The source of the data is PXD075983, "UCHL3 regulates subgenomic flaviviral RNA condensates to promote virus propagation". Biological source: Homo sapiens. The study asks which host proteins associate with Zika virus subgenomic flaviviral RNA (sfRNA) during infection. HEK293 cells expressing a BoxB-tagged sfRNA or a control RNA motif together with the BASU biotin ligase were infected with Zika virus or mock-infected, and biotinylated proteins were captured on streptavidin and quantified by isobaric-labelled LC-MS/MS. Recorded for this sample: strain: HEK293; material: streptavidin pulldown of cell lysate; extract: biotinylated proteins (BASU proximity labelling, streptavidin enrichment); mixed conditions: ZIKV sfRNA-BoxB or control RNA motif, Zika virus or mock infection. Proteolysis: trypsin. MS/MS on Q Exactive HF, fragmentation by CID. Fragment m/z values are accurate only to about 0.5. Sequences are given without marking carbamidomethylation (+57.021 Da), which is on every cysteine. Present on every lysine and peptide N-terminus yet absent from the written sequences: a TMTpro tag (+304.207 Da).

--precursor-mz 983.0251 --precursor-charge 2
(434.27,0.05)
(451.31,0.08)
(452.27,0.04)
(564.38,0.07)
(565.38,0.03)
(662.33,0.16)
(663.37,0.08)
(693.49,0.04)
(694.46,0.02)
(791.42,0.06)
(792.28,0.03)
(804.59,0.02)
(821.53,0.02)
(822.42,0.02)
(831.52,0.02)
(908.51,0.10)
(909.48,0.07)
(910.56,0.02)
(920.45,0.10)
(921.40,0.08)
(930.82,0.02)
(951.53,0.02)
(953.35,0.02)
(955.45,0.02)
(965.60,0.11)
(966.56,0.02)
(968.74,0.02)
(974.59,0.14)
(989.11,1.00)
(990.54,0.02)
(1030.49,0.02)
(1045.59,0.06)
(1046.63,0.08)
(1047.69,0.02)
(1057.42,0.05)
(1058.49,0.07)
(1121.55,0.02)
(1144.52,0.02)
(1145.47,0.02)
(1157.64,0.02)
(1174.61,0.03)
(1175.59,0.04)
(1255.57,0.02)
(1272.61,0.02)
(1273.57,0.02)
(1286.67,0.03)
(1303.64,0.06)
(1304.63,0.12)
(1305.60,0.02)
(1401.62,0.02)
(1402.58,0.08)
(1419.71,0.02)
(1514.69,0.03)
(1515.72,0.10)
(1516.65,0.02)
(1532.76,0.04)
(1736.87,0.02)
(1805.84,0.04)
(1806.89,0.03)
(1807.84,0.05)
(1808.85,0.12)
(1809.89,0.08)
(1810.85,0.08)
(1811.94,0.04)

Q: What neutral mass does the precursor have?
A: 1964.036 Da, where the mass equals 2 times (m/z − 1.00728).

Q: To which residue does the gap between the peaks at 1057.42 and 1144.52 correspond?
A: They sit 87.10 apart, and that matches serine (S) (residue mass 87.03).

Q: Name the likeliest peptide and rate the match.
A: ELDEEHSQELK 99%

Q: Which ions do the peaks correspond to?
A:
b3 662.33
b5 920.45
y5 908.51
b3 isotope 663.37
y1 451.31
b5 isotope 921.40
y2 564.38
y5 isotope 909.48
y8 1303.64
y6 1045.59
b4 791.42
b6 1057.42
y3 693.49
y8-NH3 1286.67
b4 isotope 792.28
y2 isotope 565.38
b10 1514.69
y7 1174.61
y7-NH3 1157.64
b7 1144.52
b8-NH3 1255.57
y4 821.53
b8 1272.61
y3 isotope 694.46
b8 isotope 1273.57

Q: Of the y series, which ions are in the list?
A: y1, y2, y3, y4, y5, y6, y7 and y8.

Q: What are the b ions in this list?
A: b3, b4, b5, b6, b7, b8 and b10.

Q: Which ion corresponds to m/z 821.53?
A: Ion: y4. m/z: 821.53. Corresponds to the last 4 residues (QELK), charge 1+.

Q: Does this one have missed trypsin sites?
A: No site was missed.